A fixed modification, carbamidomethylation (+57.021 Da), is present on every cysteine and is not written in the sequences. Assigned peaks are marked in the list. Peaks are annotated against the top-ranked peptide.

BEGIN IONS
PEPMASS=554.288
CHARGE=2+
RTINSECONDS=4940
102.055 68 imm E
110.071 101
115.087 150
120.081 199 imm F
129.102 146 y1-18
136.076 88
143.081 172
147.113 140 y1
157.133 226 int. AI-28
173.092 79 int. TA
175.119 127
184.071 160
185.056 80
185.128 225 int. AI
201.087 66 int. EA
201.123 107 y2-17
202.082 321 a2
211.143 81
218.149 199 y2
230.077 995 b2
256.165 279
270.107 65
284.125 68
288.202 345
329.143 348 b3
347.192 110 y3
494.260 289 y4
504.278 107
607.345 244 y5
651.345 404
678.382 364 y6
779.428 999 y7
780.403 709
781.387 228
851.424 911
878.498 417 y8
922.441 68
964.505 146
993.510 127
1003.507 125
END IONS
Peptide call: NDVTAIFEAK, 0.99
Formula: C49H78N12O17
Theoretical neutral mass: 1106.5608 Da
Share of listed intensity explained: 55%
Cleavages seen: 8 of 9
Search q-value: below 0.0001
Neutral mass: 1106.561 Da
Order not shown by the fragments: N1-D2

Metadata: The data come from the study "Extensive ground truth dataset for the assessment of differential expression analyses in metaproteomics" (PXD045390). The digesting enzyme was trypsin. Instrument: Orbitrap Exploris 480 (fragmentation by HCD).